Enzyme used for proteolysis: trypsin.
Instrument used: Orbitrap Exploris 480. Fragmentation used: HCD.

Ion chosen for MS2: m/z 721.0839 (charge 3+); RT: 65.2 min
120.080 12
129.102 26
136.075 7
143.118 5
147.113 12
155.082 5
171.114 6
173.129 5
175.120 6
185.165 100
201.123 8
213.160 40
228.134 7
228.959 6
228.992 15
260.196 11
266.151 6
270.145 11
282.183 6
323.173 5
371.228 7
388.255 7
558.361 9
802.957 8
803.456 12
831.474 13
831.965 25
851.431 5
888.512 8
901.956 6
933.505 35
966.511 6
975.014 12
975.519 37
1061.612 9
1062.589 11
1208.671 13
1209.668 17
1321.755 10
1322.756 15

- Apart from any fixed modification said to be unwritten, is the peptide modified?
  No, there is none to report.

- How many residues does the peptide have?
  It contains 20 residues.

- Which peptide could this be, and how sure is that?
  VLSSLGPSVIFKPYDAVQLK (confident)

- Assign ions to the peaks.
  147.113 y1 | 260.196 y2 | 388.255 y3 | 558.361 y5 | 933.505 y8 | 1208.671 y10 | 1321.755 y11 | 802.957 y14^2+ | 831.474 y15^2+ | 213.160 b2 | 129.102 y1-H2O | 371.228 y3-NH3 | 282.183 b3-H2O | 185.165 a2 | 143.118 LG-CO internal | 155.082 GP internal | 171.114 LG internal | 173.129 LS-CO internal | 201.123 LS internal | 228.134 VQ internal | 120.080 Imm-F | 136.075 Imm-Y | 803.456 y14^2+ 13C | 1209.668 y10 13C | 1322.756 y11 13C

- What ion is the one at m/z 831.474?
  At m/z 831.474: y15^2+, corresponding to the last 15 residues (GPSVIFKPYDAVQLK), charge 2+.

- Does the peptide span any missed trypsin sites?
  No, none.

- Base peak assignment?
  You are looking at a2 at m/z 185.165, which corresponds to the first 2 residues (VL), charge 1+, minus CO.

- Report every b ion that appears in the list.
  b2.